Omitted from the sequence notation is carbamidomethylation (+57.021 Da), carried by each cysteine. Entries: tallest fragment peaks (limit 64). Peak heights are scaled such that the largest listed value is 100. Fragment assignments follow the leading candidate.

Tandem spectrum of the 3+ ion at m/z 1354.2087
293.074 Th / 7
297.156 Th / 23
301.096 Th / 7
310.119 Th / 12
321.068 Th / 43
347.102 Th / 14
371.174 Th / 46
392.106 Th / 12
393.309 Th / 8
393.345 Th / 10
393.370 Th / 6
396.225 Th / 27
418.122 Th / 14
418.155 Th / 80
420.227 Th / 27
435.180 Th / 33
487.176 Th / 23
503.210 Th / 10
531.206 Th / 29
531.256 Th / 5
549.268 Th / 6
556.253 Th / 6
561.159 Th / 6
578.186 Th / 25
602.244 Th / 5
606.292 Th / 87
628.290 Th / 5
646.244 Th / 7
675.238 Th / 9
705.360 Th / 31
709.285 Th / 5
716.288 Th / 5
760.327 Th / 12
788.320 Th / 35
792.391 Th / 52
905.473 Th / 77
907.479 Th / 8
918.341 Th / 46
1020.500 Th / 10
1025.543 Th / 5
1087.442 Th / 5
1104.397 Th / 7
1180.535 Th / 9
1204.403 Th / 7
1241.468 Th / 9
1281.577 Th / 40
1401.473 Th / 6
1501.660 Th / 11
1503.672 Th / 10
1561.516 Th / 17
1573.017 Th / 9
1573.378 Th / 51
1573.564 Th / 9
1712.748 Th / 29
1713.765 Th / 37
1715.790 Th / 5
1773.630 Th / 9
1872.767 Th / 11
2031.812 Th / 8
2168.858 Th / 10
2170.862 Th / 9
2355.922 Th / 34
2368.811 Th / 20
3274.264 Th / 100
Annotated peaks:
* 293.07 = int. CC-CO
* 297.16 = int. PQA
* 321.07 = int. CC
* 347.10 = int. GEC
* 371.17 = int. CPI
* 392.11 = int. ACC
* 396.23 = int. PQAV
* 418.12 = int. CCP
* 418.16 = b3
* 420.23 = y3
* 531.21 = int. CCPI
* 531.26 = y4-H2O
* 549.27 = y4
* 556.25 = int. PQAVC
* 578.19 = b4
* 606.29 = y5
* 675.24 = b5
* 705.36 = y6
* 716.29 = int. PQAVCC
* 760.33 = a6
* 788.32 = b6
* 792.39 = y7
* 905.47 = y8
* 1020.50 = y9
* 1180.54 = y10
* 1281.58 = y11
* 1501.66 = y13
* 1712.75 = y15
* 1713.77 = y15 isotope
* 1872.77 = y16
* 2355.92 = y20
Putative peptide: WACCPIPQAVCCSDGEHCCPNGYTCDLSVGECIK (99%)
PTMs: only the fixed ones
Calculated mass: 4059.5905 Da
Mass error: +3.4 ppm
Bonds covered: 17 of 33
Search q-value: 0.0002

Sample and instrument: Source species: Schistosoma mansoni. Experimental condition: material: esophageal fragment; time: adult, 45 days after mouse infection. The protein sample was treated with trypsin for digestion.